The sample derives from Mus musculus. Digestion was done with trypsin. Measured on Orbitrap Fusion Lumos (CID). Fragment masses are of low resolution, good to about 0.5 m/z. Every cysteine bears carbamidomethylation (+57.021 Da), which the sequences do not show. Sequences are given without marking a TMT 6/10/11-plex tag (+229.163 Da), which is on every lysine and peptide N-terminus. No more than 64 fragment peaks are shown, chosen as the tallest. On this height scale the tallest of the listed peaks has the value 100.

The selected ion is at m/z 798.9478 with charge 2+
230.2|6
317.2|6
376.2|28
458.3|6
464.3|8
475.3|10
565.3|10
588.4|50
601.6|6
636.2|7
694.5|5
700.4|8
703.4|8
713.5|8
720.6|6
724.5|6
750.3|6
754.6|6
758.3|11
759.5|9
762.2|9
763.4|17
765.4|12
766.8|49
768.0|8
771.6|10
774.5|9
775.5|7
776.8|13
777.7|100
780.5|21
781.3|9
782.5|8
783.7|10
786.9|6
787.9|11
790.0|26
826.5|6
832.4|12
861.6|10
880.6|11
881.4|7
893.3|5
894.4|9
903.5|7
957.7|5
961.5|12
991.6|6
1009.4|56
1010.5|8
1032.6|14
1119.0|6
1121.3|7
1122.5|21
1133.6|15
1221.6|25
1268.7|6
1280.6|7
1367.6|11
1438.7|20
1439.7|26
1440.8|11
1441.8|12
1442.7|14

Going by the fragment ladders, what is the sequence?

The precursor, m/z 798.9478 with charge state 2+, has neutral mass 1595.881 Da.

From the C-terminus, the y series, with water plus one proton (19.018) as its origin:
y1 376.2: +357.2 = K(+229.16)
y2 475.3: +99.1 = V
y3 588.4: +113.1 = L/I
y4 703.4: +115.0 = D
y5 832.4: +129.0 = E
y6 961.5: +129.1 = E
y7 1032.6: +71.1 = A
y8 1133.6: +101.0 = T
y9 1280.6: +147.0 = F
Subtract the last y ion from the whole peptide (MH+): 316.3 = S with the terminal +229.16

b ions: N-terminus first, starting mass one proton (1.007):
b1 317.2: +316.2 = S with the terminal +229.16
b2 464.3: +147.1 = F
b3 565.3: +101.0 = T
b4 636.2: +70.9 = A
b5 765.4: +129.2 = E
b6 894.4: +129.0 = E
b7 1009.4: +115.0 = D
b8 1122.5: +113.1 = L/I
b9 1221.6: +99.1 = V
Beyond the last b ion, up to the whole peptide (MH+, less water): 357.3 = K(+229.16)

Calculated mass 1595.881 Da; matched peptide SFTAEEDIVK. The steps do not tell L from I, so the letters chosen there are not shown by the ladders.

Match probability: 99%
Peak labels:
- 1009.4: b7
- 588.4: y3
- 376.2: y1
- 790.0: precursor-18(2+)
- 1221.6: b9
- 1122.5: b8
- 1133.6: y8
- 1032.6: y7
- 765.4: b5
- 961.5: y6
- 832.4: y5
- 565.3: b3
- 475.3: y2
- 894.4: b6
- 703.4: y4
- 464.3: b2
- 1010.5: b7 isotope
- 1280.6: y9
- 636.2: b4
- 317.2: b1
- 458.3: y2-17